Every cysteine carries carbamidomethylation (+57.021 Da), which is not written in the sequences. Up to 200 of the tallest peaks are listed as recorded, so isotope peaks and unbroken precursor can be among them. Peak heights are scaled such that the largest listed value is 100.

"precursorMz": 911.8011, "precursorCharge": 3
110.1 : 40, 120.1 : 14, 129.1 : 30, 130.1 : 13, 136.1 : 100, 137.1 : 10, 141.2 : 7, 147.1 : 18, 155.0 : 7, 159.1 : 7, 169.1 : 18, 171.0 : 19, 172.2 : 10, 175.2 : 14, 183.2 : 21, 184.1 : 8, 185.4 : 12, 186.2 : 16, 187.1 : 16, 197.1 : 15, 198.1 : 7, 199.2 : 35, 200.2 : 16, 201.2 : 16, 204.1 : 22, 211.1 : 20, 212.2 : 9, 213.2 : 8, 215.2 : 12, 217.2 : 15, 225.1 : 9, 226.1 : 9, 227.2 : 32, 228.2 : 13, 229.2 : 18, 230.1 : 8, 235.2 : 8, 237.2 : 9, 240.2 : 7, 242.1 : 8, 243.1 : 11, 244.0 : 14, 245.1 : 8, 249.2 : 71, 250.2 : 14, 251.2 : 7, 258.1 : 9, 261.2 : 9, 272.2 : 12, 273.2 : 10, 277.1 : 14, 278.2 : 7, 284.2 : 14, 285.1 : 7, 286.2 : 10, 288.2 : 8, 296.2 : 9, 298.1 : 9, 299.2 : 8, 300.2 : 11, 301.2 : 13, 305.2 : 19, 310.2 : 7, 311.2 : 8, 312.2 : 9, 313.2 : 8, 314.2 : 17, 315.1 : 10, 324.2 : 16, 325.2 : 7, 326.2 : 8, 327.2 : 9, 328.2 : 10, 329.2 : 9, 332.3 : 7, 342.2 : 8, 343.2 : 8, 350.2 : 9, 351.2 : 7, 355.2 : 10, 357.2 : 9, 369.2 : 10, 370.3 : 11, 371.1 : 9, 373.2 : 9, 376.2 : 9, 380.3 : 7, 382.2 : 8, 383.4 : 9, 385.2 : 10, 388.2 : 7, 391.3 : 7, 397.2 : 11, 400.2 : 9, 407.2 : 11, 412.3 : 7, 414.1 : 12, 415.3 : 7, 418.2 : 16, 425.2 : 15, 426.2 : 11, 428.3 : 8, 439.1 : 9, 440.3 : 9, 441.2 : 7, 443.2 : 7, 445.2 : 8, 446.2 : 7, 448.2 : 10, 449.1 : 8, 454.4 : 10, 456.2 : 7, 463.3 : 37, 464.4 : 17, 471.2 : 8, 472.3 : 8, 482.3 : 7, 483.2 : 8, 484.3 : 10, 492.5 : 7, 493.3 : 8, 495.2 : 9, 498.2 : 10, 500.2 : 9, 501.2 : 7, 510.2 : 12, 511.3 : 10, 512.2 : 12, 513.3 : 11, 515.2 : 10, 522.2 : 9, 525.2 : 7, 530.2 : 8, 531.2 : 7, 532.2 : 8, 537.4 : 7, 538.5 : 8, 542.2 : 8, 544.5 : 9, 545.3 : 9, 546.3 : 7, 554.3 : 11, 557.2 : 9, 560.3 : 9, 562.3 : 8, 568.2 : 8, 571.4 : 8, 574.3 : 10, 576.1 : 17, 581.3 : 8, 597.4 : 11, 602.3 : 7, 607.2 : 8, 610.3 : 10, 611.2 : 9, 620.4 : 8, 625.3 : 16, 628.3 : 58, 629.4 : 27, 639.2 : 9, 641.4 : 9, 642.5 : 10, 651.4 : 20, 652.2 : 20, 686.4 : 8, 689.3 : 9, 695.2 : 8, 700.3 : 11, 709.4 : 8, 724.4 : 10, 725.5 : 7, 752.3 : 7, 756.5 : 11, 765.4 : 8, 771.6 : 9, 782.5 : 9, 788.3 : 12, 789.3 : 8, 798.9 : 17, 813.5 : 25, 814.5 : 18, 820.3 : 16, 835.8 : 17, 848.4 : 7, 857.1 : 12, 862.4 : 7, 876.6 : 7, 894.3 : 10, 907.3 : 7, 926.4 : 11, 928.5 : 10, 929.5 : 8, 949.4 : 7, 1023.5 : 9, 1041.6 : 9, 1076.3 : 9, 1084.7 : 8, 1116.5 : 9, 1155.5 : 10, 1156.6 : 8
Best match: YLPESM[Oxidation]DIVHYVDNLDGKPLLTGK
Confidence in the match: 0.90
Modifications: oxidation on M6 | Formula: C123H193N29O39S | Calculated mass: 2732.3731 Da | Bonds covered: 11 of 23 | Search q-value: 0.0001 | Neutral mass: 2732.381 Da | Order taken from the database: Y1-L2, P3-D13, P19-L20
Assigned peaks: 147.1 = y1 | 204.1 = y2 | 305.2 = y3 | 418.2 = y4 | 628.3 = y6 | 756.5 = y7 | 813.5 = y8 | 928.5 = y9 | 1041.6 = y10 | 1155.5 = y11 | 277.1 = b2 | 249.2 = a2 | 110.1 = imm. H | 136.1 = imm. Y | 629.4 = y6 iso1 | 929.5 = y9 iso1 | 1156.6 = y11 iso1

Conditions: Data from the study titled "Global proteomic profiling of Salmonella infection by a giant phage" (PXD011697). The sample originates from Salmonella phage SPN3US. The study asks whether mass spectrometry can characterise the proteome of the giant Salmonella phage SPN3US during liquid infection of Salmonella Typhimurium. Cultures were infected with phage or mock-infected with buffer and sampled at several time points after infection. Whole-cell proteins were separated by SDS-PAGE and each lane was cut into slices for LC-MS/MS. Sample conditions: material: cells; medium: M9CA medium with glucose. Digestion enzyme: trypsin. Acquired on Orbitrap Fusion Lumos. Fragment masses are of low resolution, good to about 0.5 m/z.